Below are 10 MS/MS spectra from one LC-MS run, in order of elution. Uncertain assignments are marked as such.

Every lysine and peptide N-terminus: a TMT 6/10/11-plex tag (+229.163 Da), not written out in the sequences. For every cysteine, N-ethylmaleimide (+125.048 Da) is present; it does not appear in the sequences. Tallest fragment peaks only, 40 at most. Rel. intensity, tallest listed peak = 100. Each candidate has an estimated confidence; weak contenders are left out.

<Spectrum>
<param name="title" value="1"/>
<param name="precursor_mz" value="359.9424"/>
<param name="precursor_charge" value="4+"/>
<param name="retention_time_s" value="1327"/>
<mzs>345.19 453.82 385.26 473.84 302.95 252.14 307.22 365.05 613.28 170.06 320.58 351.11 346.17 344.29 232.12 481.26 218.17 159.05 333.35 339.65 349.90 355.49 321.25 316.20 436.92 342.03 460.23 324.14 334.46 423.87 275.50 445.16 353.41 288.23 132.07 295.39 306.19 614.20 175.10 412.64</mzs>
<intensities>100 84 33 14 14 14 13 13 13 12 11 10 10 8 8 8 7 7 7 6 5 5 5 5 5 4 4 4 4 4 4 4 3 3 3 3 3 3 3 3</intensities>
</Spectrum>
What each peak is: 175.10 = y1, 288.23 = y2, 613.28 = y4, 307.22 = y4^2+, 385.26 = y5^2+, 453.82 = y6^2+, 302.95 = y6^3+, 365.05 = y7^3+, 345.19 = b1, 159.05 = Imm-W, 614.20 = y4 M+1
Likeliest peptide: DWHRPCLR (0.95)

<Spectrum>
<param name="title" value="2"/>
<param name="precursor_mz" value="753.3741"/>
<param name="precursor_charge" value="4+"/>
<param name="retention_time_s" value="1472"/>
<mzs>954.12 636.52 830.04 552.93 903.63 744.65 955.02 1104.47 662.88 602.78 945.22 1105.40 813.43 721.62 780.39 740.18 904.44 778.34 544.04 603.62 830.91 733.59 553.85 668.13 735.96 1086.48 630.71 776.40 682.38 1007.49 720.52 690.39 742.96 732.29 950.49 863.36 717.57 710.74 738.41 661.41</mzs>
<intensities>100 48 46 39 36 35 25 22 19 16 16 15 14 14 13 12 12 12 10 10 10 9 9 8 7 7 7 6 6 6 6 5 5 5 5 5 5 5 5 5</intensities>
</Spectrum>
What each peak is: 661.41 = y6, 776.40 = y7, 863.36 = y8, 950.49 = y9, 1007.49 = y10, 1104.47 = y11, 552.93 = y11^2+, 780.39 = b11^2+, 830.04 = b12^2+, 903.63 = b13^2+, 954.12 = b14^2+, 1086.48 = y11-H2O, 945.22 = b14-H2O^2+, 1105.40 = y11 M+1
Likeliest peptide: SKEPSSPGTDDVFTPGSSDSPSSQR (0.90)

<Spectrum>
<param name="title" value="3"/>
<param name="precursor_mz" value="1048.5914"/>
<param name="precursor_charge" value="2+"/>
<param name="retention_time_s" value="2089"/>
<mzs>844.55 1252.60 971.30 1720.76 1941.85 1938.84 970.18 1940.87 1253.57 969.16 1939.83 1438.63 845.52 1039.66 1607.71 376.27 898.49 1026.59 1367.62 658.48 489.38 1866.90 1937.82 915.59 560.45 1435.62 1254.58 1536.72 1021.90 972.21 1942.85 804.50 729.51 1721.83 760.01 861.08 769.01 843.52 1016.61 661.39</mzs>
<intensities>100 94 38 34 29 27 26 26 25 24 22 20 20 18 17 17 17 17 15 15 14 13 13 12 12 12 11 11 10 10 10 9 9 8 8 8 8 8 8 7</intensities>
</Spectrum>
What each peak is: 376.27 = y1, 489.38 = y2, 560.45 = y3, 661.39 = y4, 1252.60 = y8, 1367.62 = y9, 1438.63 = y10, 658.48 = b2, 729.51 = b3, 844.55 = b4, 915.59 = b5, 1435.62 = b8, 1536.72 = b9, 769.01 = b9^2+, 1607.71 = b10, 804.50 = b10^2+, 1720.76 = b11, 861.08 = b11^2+, 898.49 = b5-NH3, 1026.59 = b6-H2O, 760.01 = b9-H2O^2+, 1016.61 = a6, 1039.66 = precursor-H2O^2+, 845.52 = b4 M+1, 1253.57 = y8 M+1, 1721.83 = b11 M+1
Likeliest peptide: AKADAECYTALK (0.99)

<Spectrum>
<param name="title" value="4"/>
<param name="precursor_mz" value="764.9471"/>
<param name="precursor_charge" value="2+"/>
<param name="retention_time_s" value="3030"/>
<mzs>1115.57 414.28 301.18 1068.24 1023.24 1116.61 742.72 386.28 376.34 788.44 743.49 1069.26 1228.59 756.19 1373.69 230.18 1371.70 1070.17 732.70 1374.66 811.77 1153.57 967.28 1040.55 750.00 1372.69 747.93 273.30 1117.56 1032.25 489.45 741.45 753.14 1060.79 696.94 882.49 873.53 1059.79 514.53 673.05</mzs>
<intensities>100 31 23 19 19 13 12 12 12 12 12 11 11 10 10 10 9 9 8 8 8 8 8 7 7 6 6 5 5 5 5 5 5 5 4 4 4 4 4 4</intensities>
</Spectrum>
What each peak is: 376.34 = y1, 489.45 = y2, 788.44 = y4, 1115.57 = y7, 1228.59 = y8, 301.18 = b1, 414.28 = b2, 741.45 = b5, 1040.55 = b7, 1153.57 = b8, 273.30 = a1, 386.28 = a2, 756.19 = precursor-H2O^2+, 1116.61 = y7 M+1
Likeliest peptide: AIPTECAIK (0.99)

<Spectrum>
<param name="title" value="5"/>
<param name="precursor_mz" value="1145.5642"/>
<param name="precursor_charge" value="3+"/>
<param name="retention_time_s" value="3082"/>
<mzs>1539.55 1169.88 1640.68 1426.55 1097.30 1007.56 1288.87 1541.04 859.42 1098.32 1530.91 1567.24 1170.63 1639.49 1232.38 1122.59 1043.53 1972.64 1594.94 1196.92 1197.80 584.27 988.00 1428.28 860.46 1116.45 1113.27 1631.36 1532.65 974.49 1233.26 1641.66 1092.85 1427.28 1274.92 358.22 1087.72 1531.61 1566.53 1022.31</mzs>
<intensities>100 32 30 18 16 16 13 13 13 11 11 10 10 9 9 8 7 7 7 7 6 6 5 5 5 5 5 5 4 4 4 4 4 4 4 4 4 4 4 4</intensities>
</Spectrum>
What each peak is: 859.42 = y7, 1043.53 = y9, 1169.88 = y21^2+, 1426.55 = y25^2+, 1539.55 = y27^2+, 358.22 = b1, 584.27 = b3, 1097.30 = b7, 1196.92 = b19^2+, 1232.38 = b20^2+, 1288.87 = b21^2+, 1567.24 = b26^2+, 860.46 = y7 M+1, 1098.32 = b7 M+1
Likeliest peptide: QPEGCVEPLRPQSGNTNTEALPSGWEQR (0.90)

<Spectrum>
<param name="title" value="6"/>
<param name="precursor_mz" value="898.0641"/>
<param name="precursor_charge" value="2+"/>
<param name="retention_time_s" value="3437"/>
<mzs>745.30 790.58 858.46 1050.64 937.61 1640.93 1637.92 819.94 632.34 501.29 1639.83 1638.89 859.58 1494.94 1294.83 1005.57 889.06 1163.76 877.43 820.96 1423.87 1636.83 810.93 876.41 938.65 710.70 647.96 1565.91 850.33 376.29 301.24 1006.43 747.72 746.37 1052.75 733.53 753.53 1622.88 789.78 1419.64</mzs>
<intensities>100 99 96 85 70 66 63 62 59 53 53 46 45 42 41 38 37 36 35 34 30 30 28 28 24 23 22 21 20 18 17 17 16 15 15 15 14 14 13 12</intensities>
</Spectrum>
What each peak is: 376.29 = y1, 733.53 = y2, 790.58 = y3, 937.61 = y4, 1050.64 = y5, 1163.76 = y6, 1294.83 = y7, 647.96 = y7^2+, 1423.87 = y8, 1494.94 = y9, 301.24 = b1, 501.29 = b3, 632.34 = b4, 745.30 = b5, 858.46 = b6, 1005.57 = b7, 710.70 = b9^2+, 889.06 = precursor-H2O^2+, 746.37 = b5 M+1, 859.58 = b6 M+1, 938.65 = y4 M+1, 1006.43 = b7 M+1
Likeliest peptide: AAEMLLFGKK (0.99)

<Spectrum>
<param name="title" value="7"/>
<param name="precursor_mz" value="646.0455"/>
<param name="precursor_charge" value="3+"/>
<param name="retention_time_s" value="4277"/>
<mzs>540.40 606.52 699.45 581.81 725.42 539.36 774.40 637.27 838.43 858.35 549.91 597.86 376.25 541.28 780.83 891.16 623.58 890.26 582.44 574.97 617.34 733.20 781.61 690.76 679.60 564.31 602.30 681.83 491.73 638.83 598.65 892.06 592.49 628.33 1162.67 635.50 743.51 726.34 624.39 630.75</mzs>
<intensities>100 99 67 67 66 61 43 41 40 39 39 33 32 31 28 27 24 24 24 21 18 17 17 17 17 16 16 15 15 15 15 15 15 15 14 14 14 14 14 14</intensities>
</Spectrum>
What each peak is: 376.25 = y1, 539.36 = y2, 725.42 = y3, 838.43 = y4, 1162.67 = y7, 581.81 = y7^2+, 638.83 = y8^2+, 564.31 = b3, 774.40 = b5, 549.91 = b8^2+, 606.52 = b9^2+, 699.45 = b10^2+, 780.83 = b11^2+, 726.34 = y3 M+1
Likeliest peptide: NGYPIPQVLWYK (0.99)

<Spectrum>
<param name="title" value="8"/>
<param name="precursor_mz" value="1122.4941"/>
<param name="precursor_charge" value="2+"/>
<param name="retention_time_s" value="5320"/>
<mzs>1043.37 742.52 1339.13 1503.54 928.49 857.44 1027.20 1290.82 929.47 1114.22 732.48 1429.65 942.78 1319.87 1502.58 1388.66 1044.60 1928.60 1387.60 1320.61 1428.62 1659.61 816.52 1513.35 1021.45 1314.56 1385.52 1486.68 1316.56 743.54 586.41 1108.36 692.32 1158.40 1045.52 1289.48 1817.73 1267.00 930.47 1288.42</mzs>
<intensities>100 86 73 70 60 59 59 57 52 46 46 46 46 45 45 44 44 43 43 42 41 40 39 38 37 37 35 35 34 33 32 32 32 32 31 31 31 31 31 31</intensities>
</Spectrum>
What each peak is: 732.48 = y4, 928.49 = y6, 1316.56 = b6
Likeliest peptide: SCCSCCPVGCAK (0.60); or another sequence or form (0.40)

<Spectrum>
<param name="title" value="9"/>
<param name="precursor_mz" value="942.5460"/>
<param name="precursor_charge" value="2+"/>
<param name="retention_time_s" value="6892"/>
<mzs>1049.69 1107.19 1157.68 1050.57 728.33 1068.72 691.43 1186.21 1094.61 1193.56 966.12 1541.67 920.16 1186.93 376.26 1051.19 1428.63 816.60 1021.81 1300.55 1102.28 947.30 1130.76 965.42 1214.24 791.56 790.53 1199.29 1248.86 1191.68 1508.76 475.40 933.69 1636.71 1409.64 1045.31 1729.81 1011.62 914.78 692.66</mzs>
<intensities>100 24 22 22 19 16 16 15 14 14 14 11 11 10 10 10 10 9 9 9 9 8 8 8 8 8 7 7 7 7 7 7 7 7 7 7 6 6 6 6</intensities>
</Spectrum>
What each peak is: 376.26 = y1, 475.40 = y2, 691.43 = y4, 790.53 = y5, 1068.72 = y7, 1300.55 = y9, 1428.63 = y10, 1541.67 = y11, 816.60 = b5, 947.30 = b6, 1094.61 = b7, 1193.56 = b8, 1409.64 = b10, 1508.76 = b11, 933.69 = precursor-H2O^2+
Likeliest peptide: LIQTMMFVSEVK (0.99)

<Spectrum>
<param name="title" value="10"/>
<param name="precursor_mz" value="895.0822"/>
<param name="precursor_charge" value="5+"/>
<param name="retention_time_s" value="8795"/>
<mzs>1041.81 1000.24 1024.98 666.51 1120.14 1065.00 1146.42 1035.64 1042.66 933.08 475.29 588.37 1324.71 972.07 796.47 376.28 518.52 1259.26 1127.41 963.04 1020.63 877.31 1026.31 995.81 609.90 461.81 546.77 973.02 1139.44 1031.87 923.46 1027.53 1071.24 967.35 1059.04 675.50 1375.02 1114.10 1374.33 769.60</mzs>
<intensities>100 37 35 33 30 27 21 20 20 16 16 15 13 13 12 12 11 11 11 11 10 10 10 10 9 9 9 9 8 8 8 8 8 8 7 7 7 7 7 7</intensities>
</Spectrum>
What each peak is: 376.28 = y1, 475.29 = y2, 588.37 = y3, 923.46 = y21^3+, 1041.81 = y24^3+, 1127.41 = y27^3+, 1146.42 = y28^3+, 461.81 = b6^2+, 1035.64 = b7, 518.52 = b7^2+, 546.77 = b8^2+, 675.50 = b11^2+
Likeliest peptide: ESSIYLIGGSIPEEDAGKLYNTCSVFGPDGSLLVK (0.60); or another sequence or form (0.40)

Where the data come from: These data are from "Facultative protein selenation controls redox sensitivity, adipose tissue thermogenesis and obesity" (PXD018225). The origin of the sample is Mus musculus. The peptides come from proteins digested with trypsin. Acquisition details: instrument LTQ Orbitrap Velos, fragmentation CID. Expect fragment mass errors of up to 0.5 m/z.